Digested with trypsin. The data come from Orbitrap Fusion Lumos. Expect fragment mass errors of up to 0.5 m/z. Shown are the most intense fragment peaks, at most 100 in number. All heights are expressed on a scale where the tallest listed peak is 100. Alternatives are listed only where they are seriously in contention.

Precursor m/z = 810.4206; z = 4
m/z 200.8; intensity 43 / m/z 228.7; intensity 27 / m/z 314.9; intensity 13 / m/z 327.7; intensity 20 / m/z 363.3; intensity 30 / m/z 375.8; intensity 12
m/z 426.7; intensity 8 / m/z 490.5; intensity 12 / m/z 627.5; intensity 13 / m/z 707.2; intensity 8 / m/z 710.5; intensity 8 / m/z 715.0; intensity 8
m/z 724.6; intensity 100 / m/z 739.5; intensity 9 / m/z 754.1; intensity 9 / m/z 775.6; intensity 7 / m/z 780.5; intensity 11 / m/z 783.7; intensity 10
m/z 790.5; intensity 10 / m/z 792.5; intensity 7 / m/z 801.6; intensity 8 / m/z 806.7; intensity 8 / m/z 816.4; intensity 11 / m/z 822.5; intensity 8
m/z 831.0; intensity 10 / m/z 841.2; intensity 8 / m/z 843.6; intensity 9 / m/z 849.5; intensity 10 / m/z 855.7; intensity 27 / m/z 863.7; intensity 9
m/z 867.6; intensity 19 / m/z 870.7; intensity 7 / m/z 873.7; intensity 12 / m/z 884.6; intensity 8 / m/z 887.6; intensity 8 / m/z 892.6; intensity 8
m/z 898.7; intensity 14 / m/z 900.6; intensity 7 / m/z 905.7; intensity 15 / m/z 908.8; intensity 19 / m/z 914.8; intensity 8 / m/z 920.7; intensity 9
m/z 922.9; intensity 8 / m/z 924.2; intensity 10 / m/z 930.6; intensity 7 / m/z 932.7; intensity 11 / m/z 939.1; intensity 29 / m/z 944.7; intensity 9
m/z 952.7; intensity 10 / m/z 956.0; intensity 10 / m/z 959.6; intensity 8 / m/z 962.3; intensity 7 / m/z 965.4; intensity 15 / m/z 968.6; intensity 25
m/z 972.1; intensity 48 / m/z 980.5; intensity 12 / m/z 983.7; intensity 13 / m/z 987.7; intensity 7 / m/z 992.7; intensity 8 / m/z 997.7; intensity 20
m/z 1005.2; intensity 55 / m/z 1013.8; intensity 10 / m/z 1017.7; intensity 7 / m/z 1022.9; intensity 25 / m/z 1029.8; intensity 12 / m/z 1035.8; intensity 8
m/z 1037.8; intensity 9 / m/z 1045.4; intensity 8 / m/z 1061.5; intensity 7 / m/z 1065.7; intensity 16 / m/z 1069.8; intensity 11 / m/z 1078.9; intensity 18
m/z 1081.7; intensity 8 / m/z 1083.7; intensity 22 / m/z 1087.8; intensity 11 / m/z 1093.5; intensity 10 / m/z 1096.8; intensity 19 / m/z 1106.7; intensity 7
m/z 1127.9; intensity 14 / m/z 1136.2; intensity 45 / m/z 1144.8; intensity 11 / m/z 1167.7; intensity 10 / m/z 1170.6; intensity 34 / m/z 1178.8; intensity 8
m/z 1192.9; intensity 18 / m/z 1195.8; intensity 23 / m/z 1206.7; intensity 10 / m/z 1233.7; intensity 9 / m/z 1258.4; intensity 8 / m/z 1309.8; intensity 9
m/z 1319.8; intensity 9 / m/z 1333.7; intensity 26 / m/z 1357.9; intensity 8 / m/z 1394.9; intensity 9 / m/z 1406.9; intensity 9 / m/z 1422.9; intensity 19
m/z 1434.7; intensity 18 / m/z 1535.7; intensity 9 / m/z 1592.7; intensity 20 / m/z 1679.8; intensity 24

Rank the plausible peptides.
{"NIVVVDGVRIPFLHSGTTYSDLMPHDLSR": "secure"}

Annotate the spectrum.
724.6 y6, 1136.2 b21++, 1170.6 y10, 855.7 y7, 1333.7 y11, 968.6 y8, 1679.8 y15, 1083.7 y9, 1592.7 y14, 1422.9 b13, 1434.7 y12, 1078.9 b20++ or y19-H2O++, 1192.9 b22++, 1065.7 b10, 965.4 y17++, 905.7 y24+++, 627.5 y5, 490.5 y4, 1087.8 y19++, 780.5 b14++, 1069.8 b20-H2O++, 952.7 b9, 1037.8 a10, 1309.8 b12, 843.6 b16-H2O++, 1535.7 y13, 944.7 b18-H2O++, 1357.9 y24++, 1258.4 b23++

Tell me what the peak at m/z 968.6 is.
Ion: y8. m/z: 968.6. Corresponds to the last 8 residues (LMPHDLSR), charge 1+.